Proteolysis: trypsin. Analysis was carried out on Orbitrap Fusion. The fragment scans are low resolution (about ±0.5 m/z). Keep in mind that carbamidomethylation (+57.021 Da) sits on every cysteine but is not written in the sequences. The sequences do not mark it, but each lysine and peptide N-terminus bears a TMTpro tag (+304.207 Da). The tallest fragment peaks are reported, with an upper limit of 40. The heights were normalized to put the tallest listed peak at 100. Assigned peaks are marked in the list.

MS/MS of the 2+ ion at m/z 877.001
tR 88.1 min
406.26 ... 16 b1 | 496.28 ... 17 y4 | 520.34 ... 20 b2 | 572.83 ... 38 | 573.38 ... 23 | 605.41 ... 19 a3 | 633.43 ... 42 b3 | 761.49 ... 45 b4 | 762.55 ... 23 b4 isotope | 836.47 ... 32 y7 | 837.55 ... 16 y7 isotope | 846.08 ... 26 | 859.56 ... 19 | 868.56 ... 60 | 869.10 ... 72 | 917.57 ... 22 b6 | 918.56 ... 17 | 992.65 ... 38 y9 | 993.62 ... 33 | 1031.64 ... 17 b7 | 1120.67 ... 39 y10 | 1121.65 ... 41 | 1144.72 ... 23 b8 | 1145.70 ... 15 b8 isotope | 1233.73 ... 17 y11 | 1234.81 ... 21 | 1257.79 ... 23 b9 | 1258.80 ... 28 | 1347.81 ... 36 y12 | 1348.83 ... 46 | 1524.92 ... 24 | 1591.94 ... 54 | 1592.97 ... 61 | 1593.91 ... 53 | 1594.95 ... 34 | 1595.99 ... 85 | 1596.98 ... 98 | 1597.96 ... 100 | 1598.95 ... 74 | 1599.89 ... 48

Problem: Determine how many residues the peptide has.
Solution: The peptide has 13 residues.

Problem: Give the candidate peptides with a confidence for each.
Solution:
  TNIQGVNLLFSSR [99%]

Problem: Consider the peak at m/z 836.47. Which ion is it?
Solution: At m/z 836.47 the ion is y7, which denotes the last 7 residues (NLLFSSR), charge 1+.

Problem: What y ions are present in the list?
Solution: y4, y7, y9, y10, y11 and y12.

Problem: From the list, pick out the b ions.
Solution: b1, b2, b3, b4, b6, b7, b8 and b9.

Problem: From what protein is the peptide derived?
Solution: Complement C4-B preproprotein (C4B, H9YW54), residues 125 to 137; the same sequence is also encoded elsewhere (other genes: 3).